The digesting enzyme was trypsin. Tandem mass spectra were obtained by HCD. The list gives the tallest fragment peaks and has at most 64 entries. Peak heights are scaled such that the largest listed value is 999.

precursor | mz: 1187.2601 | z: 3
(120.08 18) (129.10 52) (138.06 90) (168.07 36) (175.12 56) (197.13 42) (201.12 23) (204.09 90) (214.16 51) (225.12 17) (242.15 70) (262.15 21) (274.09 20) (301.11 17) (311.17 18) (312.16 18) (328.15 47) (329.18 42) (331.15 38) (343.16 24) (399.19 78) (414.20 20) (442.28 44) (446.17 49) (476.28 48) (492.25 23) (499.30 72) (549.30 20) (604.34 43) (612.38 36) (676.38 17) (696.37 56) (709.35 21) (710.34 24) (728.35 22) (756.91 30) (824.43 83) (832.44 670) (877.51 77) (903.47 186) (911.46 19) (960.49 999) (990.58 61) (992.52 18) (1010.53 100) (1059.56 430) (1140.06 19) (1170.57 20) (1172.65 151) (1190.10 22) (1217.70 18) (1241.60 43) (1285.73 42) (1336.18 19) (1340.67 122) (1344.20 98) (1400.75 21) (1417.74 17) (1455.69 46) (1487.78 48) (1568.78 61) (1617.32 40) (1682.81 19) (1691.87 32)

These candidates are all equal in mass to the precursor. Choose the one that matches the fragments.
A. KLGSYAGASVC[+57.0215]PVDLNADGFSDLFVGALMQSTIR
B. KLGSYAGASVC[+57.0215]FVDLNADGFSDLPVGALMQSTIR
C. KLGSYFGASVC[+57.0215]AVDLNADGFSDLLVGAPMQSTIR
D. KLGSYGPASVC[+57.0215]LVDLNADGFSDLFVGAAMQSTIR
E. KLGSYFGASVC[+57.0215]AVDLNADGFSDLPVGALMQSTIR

Option C. A count of matched b and y ions gives 4 for A, 15 for B, 23 for C, 4 for D and 20 for E.

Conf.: 99%
Peaks accounted for: imm F at 120.08, y1 at 175.12, int. NAD at 301.11, int. VC[+57.0215]A at 331.15, int. DLN at 343.16, int. DLNA at 414.20, int. C[+57.0215]AVD at 446.17, y4 at 476.28, b5 at 549.30, y5 at 604.34, b6 at 696.37, b14++ at 728.35, b8 at 824.43, y7 at 832.44, y8 at 903.47, b9 at 911.46, y9 at 960.49, b10-H2O at 992.52, b10 at 1010.53, y10 at 1059.56, b11 at 1170.57, y11 at 1172.65, b12 at 1241.60, y12 at 1285.73, b13 at 1340.67, b14 at 1455.69, y14 at 1487.78, b15 at 1568.78, b16 at 1682.81, y16 at 1691.87
Probably co-isolated: QLSPTEAFPVLVGDMDNSGSLNAQVIHQLGPGLR (3+, m/z 1187.61): b2 at 242.15, b3 at 329.18, y4 at 442.28, y5 at 499.30, y6 at 612.38, y9 at 990.58